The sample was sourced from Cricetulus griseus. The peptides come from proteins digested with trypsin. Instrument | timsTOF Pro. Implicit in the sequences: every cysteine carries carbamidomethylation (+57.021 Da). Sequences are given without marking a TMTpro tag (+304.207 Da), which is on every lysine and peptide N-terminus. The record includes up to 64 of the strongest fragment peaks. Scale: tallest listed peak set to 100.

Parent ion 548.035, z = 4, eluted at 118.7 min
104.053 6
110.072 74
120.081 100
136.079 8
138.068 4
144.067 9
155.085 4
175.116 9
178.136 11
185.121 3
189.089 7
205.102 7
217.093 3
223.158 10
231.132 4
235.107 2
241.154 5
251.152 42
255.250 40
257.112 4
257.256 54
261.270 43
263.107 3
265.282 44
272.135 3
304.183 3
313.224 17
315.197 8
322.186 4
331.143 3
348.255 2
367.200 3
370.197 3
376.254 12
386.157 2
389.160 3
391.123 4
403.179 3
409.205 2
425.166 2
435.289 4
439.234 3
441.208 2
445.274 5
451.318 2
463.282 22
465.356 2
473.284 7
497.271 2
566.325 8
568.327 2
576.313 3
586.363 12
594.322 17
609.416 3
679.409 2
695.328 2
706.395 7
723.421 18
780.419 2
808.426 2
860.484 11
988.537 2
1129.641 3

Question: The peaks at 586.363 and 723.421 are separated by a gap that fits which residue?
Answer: A difference of 137.058 is observed; it matches histidine (H), residue mass 137.059.

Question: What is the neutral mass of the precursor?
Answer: First m/z − 1.00728, then × 4: 2188.111 Da.

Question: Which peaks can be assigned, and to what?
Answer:
Imm-M 104.053
Imm-H 110.072
Imm-F 120.081
y1 175.116
y2-NH3 272.135
internal HLA 322.186
a1 348.255
b1 376.254
internal QHH 403.179
a2 435.289
b2-H2O 445.274
b2 463.282
y4 473.284
a3 566.325
b3-H2O 576.313
y5 586.363
b3 594.322
y6-NH3 706.395
y6 723.421
y7 860.484
y8 988.537

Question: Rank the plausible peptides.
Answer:
1. ASMLFDTMQHHLALNR: very high

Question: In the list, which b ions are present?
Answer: b1, b2 and b3.

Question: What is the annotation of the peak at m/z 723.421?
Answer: The ion y6 gives the peak at m/z 723.421; it corresponds to the last 6 residues (HLALNR), charge 1+.

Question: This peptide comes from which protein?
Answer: Microtubule-associated protein 1B isoform X2 (Map1b, A0A9J7GQS9), residues 1865 to 1880 (not unique: other genes encoding it, 1).

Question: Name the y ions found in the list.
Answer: y1, y4, y5, y6, y7 and y8.